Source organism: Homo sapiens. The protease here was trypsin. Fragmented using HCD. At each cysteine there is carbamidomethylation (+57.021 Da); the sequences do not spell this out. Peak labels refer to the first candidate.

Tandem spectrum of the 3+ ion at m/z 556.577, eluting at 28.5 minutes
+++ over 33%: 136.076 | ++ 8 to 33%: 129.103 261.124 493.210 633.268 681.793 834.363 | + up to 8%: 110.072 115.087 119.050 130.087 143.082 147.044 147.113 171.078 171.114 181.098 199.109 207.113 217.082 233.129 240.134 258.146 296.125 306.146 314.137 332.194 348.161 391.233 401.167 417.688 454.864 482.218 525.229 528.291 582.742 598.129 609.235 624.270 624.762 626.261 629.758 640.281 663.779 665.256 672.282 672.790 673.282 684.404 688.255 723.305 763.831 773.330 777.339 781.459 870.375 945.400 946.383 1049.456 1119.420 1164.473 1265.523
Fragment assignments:
147.113 → y1 +K
493.210 → y4 +CGQ(deam)
640.281 → y5 +F
777.339 → y6 +H
417.688 → y7(2+) +G
1049.456 → y9 +SQ
525.229 → y9(2+)
1164.473 → y10 +D
582.742 → y10(2+)
1265.523 → y11 +T
633.268 → y11(2+)
681.793 → y12(2+) +P
454.864 → y12(3+)
143.082 → b2 +AA
306.146 → b3 +Y
834.363 → b8
129.103 → y1-18
130.087 → y1-17
258.146 → y2-18
945.400 → y8-17
672.790 → y12-18(2+)
673.282 → y12-17(2+)
115.087 → a2
171.114 → internal PT-28
181.098 → internal PT-18
199.109 → internal PT
217.082 → internal TD
233.129 → internal YP-28
261.124 → internal YP
296.125 → internal PTD-18
314.137 → internal PTD
401.167 → internal PTDS
110.072 → H immonium
136.076 → Y immonium
Top candidate: AAYPTDSQGHFCGQ(deam)K
ID confidence: 99%
Chemical formula: C71H102N20O25S
Intensity explained: 83%
Source protein: Choline transporter-like protein 5 (SLC44A5, Q8NCS7)
Residues: 68-82
Organism: Homo sapiens
Residues the ladder does not order: S7-Q8, C12-Q14